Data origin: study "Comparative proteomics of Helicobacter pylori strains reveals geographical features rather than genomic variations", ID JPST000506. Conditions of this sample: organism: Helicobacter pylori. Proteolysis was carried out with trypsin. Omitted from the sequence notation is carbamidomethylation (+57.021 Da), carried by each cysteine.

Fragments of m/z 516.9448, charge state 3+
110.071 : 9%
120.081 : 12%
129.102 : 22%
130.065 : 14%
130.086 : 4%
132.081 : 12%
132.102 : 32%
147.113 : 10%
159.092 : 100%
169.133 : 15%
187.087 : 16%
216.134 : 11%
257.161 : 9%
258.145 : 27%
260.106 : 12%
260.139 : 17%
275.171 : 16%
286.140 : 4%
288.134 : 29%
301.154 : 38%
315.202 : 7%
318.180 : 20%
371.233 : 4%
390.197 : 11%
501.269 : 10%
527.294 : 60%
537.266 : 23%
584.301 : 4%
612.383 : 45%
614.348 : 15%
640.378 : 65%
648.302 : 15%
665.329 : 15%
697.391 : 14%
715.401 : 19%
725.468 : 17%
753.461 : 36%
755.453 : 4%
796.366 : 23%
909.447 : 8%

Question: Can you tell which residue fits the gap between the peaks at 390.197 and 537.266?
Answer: Spacing 147.069 -> phenylalanine (F), residue mass 147.068.

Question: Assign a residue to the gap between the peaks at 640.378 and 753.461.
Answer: They sit 113.083 apart, and that matches leucine or isoleucine (L/I) (residue mass 113.084).

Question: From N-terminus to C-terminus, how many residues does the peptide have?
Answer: The peptide is 13 residues long.

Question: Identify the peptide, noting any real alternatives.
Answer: RELAGILMQFDQK, probability 0.99

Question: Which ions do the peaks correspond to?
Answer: 120.08: Imm-F, 129.10: y1-H2O, 130.09: y1-NH3, 147.11: y1, 187.09: y3-NH3(2+), 257.16: y2-H2O, 258.15: y2-NH3, 260.11: internal-MQ, 275.17: y2, 390.20: y3, 527.29: b5, 537.27: y4, 612.38: a6, 640.38: b6, 648.30: y5-NH3, 665.33: y5, 725.47: a7, 753.46: b7, 796.37: y6, 909.45: y7
Further peaks fit a co-eluting peptide: SKVDAITWL (2+), giving 132.10: y1, 216.13: b2, 315.20: b3, 318.18: y2, 501.27: b5, 614.35: b6, 715.40: b7